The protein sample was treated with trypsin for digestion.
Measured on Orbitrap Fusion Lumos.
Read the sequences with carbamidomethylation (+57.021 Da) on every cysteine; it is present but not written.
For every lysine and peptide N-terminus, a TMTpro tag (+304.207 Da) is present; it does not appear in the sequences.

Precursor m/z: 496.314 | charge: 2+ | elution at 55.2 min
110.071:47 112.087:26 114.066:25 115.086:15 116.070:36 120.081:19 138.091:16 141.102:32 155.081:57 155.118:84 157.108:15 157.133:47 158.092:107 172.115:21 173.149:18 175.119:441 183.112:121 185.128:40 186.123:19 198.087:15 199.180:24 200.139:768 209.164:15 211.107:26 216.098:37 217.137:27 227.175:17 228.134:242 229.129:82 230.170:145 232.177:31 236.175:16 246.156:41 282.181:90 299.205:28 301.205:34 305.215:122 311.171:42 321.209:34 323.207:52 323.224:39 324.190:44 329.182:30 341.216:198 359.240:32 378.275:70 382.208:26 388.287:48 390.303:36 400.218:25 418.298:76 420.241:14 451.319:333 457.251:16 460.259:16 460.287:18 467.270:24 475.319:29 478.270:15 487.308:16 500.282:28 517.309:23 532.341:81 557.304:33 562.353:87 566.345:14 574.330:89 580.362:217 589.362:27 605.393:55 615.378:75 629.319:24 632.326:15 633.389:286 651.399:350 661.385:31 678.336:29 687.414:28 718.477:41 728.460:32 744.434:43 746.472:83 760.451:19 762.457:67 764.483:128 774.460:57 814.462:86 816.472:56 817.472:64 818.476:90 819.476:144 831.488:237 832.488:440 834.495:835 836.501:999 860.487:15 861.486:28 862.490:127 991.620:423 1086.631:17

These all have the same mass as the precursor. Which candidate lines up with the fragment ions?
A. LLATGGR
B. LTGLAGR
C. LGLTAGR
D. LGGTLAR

Best fit: D
Matched b and y ion counts: 3 for A, 3 for B, 5 for C and 11 for D.

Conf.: 0.99
Peak assignments: 112.09 immonium R-NH3, 157.11 y1-H2O, 158.09 y1-NH3, 175.12 y1, 229.13 y2-NH3, 246.16 y2, 305.22 cleaved tag, 359.24 y3, 390.30 a1, 418.30 b1, 460.29 y4, 475.32 b2, 487.31 prec-H2O++, 500.28 y5-NH3, 517.31 y5, 532.34 b3, 557.30 y6-NH3, 574.33 y6, 605.39 a4, 615.38 b4-H2O, 633.39 b4, 718.48 a5, 728.46 b5-H2O, 746.47 b5, 991.62 prec